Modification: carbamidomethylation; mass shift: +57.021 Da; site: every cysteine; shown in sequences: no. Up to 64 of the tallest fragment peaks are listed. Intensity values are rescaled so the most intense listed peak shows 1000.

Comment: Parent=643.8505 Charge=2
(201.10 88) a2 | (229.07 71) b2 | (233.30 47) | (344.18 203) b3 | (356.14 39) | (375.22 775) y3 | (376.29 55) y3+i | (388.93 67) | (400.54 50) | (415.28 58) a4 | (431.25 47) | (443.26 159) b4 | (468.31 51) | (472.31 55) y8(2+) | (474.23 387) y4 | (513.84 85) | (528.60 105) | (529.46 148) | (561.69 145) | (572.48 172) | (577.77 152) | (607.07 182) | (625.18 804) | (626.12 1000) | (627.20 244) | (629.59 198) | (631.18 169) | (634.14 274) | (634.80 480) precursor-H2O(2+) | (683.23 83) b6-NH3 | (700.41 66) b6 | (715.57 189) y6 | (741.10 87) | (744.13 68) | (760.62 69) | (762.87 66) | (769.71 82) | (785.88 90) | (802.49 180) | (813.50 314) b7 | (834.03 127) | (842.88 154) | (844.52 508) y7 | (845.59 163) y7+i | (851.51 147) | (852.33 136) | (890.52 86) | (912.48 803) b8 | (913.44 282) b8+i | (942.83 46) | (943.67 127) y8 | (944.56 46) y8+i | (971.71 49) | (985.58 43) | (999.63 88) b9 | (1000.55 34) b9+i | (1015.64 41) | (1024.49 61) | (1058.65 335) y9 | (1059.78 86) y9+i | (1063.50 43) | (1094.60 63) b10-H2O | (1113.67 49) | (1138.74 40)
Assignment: DIDVEQLVSLR [99%]
Modifications: none
Chemical formula: C55H95N15O20
Monoisotopic mass: 1285.6878 Da
Error: -1.0 ppm
Matched intensity: 49%
Neutral mass: 1285.686 Da

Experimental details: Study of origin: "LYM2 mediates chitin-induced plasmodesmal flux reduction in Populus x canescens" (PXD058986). organism=Populus tremula x Populus alba. Recorded for this sample: strain: INRA 717-1B4; material: leaf; extract: chitin bead affinity pull-down, SDS-PAGE gel slice in-gel tryptic digest. Proteolytic enzyme: trypsin. The peptides were measured on LTQ Orbitrap Velos. Low-resolution MS/MS; allow 0.5 m/z on fragment masses.